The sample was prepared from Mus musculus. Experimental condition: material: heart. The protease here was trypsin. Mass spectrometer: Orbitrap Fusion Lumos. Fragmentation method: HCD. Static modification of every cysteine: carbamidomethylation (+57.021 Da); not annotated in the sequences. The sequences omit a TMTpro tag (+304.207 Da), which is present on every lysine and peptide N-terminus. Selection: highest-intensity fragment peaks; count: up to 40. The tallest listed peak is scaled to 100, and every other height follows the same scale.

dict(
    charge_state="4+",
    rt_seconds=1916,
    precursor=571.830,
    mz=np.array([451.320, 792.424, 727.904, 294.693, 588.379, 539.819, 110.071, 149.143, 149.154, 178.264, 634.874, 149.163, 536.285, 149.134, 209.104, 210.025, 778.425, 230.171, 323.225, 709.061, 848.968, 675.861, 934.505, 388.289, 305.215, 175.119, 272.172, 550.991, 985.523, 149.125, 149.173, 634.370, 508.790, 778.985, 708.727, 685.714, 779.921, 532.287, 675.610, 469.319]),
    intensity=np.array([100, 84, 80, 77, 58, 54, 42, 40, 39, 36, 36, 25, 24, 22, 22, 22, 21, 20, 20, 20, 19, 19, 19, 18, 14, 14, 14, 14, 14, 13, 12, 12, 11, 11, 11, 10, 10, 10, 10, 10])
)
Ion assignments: y1 +K (451.320) | y2 +H (588.379) | y2++ (294.693) | y6++ (508.790) | b3++ +VKT (469.319) | b6++ +SED (634.874) | b8++ +AD (727.904) | b9++ +E (792.424) | b10++ +L (848.968) | immonium H (110.071) | cleaved tag (305.215)
Leading candidate: VKTSEDADELHK
How sure: 0.99
Competing matches: none close
Modified residues: only the fixed ones | Elemental formula: C81[13C]21H169N19[15N]6O32 | Monoisotopic mass: 2283.2892 Da | Matched intensity: 48% | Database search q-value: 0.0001 | Protein: Nuclear pore complex protein Nup50 (Nup50, Q9JIH2) | Position in protein: 447-458 | Organism: Mus musculus